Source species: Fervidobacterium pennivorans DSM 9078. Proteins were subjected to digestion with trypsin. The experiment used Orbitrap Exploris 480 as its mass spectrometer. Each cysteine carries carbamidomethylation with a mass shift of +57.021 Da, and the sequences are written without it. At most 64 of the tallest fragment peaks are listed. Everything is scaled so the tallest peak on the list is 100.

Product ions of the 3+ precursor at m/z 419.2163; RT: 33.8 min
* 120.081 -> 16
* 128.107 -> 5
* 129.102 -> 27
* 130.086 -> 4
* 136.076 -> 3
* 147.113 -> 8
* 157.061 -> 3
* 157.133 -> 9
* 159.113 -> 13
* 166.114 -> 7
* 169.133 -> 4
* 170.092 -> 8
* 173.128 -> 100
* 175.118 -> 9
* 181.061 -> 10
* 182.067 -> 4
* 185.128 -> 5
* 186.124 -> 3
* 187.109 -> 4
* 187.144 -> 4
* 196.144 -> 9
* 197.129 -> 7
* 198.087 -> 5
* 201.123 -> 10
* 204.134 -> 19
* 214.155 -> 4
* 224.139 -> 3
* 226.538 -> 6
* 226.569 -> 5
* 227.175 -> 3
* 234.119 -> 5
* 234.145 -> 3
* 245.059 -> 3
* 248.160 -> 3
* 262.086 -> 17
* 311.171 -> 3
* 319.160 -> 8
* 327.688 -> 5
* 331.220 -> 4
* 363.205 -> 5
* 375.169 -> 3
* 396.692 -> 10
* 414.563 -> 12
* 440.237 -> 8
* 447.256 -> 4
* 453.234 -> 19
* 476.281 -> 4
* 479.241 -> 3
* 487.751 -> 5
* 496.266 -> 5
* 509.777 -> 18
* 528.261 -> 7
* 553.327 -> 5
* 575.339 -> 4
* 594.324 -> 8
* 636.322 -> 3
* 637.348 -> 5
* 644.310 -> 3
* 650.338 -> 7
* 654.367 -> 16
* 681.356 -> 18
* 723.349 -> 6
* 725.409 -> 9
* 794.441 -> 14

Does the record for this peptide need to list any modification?
Yes, oxidation on M4.

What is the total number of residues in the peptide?
Peptide length = 11 residues.

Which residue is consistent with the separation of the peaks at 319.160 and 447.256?
Gap of 128.096 observed, consistent with residue mass 128.095 for lysine (K).

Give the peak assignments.
a2 173.128
y1-H2O 129.102
y2 204.134
y6 681.356
imm. F 120.081
y7 794.441
b2 201.123
y1 147.113
y5 594.324
y3 319.160
y9 2+ 528.261
y9-CH4SO 2+ 496.266
int. SFK 363.205
y4 447.256
y1-NH3 130.086
y2-NH3 187.109
int. LNM(ox) 375.169
y2-H2O 186.124
b6-H2O 644.310

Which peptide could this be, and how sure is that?
SLNM(ox)LSFKDGK
Probability correct: 0.99

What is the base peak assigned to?
At m/z 173.128 the ion is a2, which denotes the first 2 residues (SL), charge 1+, minus CO.

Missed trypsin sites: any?
1 (after K8).

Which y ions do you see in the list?
y1, y2, y3, y4, y5, y6, y7 and y9.